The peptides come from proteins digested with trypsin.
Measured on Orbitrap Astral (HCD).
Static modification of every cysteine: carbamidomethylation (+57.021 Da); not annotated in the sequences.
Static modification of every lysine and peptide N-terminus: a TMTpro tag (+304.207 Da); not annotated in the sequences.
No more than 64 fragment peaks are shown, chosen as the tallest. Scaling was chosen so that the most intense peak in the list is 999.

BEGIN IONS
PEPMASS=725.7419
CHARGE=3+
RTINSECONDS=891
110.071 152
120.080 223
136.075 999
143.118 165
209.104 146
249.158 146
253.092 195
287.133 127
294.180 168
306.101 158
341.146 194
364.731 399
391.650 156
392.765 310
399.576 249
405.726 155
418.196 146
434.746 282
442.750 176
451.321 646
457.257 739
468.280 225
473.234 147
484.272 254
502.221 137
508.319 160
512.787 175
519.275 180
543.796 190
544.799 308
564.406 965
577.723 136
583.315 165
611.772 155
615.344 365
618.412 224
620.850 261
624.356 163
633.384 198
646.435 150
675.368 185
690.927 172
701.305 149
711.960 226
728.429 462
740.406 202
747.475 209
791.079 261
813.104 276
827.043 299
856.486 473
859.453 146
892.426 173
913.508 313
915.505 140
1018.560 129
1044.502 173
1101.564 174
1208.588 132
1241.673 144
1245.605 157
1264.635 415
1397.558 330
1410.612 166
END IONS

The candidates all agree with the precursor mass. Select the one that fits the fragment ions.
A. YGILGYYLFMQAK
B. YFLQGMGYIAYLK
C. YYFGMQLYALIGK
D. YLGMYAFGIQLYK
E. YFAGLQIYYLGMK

YFLQGMGYIAYLK, option B. How many b and y ions does each candidate match? 2 for A, 9 for B, 2 for C, 2 for D and 4 for E.

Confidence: 0.99
Fragment assignments: 120.080 is imm(F), 136.075 is imm(Y), 451.321 is y1, 468.280 is b1, 564.406 is y2, 615.344 is b2, 728.429 is b3, 856.486 is b4, 913.508 is b5, 1101.564 is b7, 1264.635 is b8